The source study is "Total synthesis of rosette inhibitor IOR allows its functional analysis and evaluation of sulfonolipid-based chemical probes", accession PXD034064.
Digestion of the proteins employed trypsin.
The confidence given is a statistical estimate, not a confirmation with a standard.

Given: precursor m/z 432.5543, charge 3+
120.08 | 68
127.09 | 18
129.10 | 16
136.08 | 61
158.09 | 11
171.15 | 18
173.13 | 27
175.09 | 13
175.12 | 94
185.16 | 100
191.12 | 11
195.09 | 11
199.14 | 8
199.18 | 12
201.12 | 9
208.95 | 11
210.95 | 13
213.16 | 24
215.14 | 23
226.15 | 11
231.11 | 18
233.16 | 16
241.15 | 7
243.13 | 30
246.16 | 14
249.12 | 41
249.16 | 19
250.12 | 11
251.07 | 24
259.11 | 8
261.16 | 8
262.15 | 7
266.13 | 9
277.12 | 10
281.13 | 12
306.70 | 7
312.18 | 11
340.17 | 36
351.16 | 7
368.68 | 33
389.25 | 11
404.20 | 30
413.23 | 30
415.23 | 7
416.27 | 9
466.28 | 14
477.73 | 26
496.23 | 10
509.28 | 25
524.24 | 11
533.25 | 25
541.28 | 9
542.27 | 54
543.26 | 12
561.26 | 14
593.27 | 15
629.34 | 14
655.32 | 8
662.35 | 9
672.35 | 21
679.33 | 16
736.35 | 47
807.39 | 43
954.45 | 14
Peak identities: 120.08: immonium F; 158.09: y1-NH3; 175.12: y1; 185.16: a2; 195.09: int. GH; 213.16: b2; 215.14: int. LE-CO; 243.13: int. LE; 249.12: int. EF-CO; 259.11: int. EF-H2O; 266.13: int. AGH; 277.12: int. EF; 312.18: y2; 340.17: y5^2+; 368.68: y6^2+; 404.20: y7^2+; 413.23: y3; 477.73: y8^2+; 533.25: y9-H2O^2+; 542.27: y4; 679.33: y5; 736.35: y6; 807.39: y7; 954.45: y8
Peptide call: VLEFAGHETHR
Conf.: 99%
Intensity explained: 58%; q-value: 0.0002; Protein: arginine--tRNA ligase (PTSG_11176, F2USN0); Taxon: Salpingoeca rosetta; Order not fixed by the main ion series: V1-L2